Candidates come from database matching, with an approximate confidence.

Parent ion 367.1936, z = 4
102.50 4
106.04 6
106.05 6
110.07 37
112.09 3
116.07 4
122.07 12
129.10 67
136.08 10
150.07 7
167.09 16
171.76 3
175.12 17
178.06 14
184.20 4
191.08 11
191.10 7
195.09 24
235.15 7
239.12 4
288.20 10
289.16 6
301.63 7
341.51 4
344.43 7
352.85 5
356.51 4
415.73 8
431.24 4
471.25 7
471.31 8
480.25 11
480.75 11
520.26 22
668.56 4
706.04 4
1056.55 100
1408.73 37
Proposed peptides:
1. GHSKPEREEQLR: 99%
Formula: C60H100N22O21 | Explained intensity: 59% | Bond coverage: 7 of 11 | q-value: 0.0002 | Protein match: Multifunctional 2-oxoglutarate metabolism enzyme (kgd, A0ABY3YYC2) | Protein's organism: Streptomyces rimosus | Observed mass: 1464.745 Da | Stretches of unproven order: S3-K4, R7-Q10
Fragment assignments:
110.07	Imm-H
112.09	Imm-R-NH3
167.09	a2
175.12	y1
195.09	b2
288.20	y2
352.85	y8+++
415.73	y6++
471.25	y7-H2O++
480.25	y7++
480.75	y7++ isotope
520.26	y8-NH3++
1056.55	y8
1408.73	y11

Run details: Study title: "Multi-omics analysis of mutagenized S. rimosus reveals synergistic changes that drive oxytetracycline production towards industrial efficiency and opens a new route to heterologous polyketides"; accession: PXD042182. Sample from Streptomyces rimosus subsp. rimosus. Experimental condition: material: cells. The protease used was trypsin. For these measurements the instrument was Q Exactive HF. Fragments with a clear isotope pattern were recalculated as singly charged ions.